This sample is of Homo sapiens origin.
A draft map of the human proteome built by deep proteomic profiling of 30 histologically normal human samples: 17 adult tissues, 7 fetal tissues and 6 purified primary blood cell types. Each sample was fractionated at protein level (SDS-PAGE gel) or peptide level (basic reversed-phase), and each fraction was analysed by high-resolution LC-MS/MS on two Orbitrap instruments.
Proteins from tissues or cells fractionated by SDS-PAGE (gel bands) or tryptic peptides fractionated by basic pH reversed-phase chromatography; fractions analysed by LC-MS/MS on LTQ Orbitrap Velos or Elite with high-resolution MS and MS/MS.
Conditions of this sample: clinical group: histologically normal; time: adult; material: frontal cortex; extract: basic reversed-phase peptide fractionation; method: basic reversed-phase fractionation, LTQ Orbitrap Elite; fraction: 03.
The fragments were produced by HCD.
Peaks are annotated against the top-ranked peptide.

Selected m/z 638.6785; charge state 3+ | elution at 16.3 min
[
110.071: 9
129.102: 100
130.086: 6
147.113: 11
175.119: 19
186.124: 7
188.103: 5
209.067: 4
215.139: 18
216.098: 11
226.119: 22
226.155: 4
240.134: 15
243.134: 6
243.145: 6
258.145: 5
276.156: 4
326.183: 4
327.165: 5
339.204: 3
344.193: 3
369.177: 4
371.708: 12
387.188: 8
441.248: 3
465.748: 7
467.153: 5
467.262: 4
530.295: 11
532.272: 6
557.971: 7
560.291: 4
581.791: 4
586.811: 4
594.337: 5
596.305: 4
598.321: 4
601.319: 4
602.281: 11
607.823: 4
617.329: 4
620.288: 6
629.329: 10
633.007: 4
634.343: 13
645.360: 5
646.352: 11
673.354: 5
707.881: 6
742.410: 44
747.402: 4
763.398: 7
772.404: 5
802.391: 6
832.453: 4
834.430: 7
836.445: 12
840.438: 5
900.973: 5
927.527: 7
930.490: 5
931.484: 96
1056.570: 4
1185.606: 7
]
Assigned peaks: y1 (147.113), y2 (276.156), y4 (532.272), y5 (645.360), y6 (742.410), y6++ (371.708), y8 (927.527), y9 (1056.570), y10 (1185.606), y12++ (707.881), y13++ (772.404), y14++ (836.445), y14+++ (557.971), y15++ (900.973), b2 (243.134), b5 (601.319), b10++ (586.811), y1-H2O (129.102), y1-NH3 (130.086), y2-H2O (258.145), y3-NH3 (387.188), y13-H2O++ (763.398), b13-NH3++ (747.402), a2 (215.139), parent-NH3+++ (633.007), internal PLQ (339.204), internal PLQQ (467.262), internal PLQQE (596.305)
Peptide: LEKETKEEGKPLQQEK 0.99
Modifications: none | Calculated monoisotopic mass: 1913.0106 Da | Explained intensity: 47% | Source protein: Neurofilament medium polypeptide (NEFM, P07197) | Position in protein: 757-772 | Species: Homo sapiens | Measured neutral mass: 1913.014 Da | Order taken from the database: G9-K10